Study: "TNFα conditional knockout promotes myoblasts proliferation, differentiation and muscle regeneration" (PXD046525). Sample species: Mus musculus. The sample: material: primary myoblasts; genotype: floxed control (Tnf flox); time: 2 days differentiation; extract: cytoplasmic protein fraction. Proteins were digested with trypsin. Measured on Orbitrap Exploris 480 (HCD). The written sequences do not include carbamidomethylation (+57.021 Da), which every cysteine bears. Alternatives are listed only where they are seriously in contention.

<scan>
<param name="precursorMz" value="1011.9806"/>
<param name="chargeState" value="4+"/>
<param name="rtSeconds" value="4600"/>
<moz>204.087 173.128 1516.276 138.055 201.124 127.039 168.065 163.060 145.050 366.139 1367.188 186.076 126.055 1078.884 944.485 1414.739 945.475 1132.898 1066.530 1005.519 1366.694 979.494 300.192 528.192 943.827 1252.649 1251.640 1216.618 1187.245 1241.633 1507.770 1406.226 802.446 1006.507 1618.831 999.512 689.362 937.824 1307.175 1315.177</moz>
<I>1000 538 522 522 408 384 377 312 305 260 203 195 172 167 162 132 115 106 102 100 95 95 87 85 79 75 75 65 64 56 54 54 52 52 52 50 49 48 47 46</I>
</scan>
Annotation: none
Candidates, best first: none found
Observed mass: 4043.893 Da